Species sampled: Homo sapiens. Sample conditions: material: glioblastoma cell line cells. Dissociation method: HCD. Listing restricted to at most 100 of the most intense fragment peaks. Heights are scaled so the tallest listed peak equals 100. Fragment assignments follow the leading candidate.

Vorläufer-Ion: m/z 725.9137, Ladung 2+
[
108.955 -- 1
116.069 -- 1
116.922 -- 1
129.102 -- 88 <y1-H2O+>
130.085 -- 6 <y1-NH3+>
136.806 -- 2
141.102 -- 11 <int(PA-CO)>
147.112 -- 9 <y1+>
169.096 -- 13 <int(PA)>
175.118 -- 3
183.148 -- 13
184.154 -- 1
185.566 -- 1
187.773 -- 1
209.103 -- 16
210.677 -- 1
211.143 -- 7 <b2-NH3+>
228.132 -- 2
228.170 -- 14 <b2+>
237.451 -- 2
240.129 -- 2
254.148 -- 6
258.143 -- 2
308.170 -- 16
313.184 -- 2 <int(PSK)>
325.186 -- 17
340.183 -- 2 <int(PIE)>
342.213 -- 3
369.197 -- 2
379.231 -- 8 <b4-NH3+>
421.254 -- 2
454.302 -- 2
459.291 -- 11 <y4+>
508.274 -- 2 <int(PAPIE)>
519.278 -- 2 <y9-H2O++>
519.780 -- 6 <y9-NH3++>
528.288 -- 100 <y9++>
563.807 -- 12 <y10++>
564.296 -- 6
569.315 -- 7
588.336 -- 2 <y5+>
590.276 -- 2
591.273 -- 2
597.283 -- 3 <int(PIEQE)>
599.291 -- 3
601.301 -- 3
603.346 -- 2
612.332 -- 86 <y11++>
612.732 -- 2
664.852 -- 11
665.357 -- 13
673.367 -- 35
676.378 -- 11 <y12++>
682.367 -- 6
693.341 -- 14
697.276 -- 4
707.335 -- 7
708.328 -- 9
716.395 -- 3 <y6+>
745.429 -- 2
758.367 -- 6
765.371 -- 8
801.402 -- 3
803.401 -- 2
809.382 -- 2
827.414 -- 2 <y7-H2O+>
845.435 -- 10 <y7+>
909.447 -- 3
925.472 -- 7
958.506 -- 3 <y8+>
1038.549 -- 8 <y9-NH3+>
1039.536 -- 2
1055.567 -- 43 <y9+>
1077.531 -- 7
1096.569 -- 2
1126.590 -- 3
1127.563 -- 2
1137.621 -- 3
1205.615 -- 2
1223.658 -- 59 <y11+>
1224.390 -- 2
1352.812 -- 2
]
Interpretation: VKPAPIEQEPSKK
Confidence in the match: very strong, 99%
Chemical formula: C65H111N17O20
Theoretical neutral mass: 1449.8191 Da
Backbone bonds with an ion: 10 of 12
Organism: Homo sapiens
Order not fixed by the main ion series: P10-K12